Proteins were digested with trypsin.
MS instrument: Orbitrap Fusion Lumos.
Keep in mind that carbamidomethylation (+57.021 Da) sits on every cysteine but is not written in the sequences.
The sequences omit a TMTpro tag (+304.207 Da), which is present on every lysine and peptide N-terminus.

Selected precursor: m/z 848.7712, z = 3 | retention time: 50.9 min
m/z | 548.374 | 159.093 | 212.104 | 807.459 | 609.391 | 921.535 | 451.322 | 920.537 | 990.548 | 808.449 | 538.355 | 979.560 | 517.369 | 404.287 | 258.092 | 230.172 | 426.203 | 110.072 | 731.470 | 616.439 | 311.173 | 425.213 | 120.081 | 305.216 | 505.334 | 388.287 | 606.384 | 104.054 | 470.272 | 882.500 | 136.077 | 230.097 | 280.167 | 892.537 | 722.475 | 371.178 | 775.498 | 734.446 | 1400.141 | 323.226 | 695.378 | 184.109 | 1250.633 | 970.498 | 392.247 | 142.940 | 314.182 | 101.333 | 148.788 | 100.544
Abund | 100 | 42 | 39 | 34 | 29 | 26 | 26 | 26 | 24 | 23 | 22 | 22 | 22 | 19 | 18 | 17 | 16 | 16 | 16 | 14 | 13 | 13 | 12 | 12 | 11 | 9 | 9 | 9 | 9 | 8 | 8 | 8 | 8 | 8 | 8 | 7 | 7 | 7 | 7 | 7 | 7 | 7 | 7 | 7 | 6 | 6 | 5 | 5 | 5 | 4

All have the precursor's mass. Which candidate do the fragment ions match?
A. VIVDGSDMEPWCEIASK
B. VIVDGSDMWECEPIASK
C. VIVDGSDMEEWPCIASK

Answer: C
b and y ions matched: 10 for A, 9 for B and 12 for C.

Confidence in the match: high, 99%
Interpreted peaks: imm W 159.093, y3+ 609.391, y1+ 451.322, b7+ 990.548, y2+ 538.355, y6+ 979.560, b2+ 517.369, b1+ 404.287, b4+ 731.470, b3+ 616.439, whole tag 305.216, imm M 104.054, y5+ 882.500, y4+ 722.475, int(PCI) 371.178, b9+ 1250.633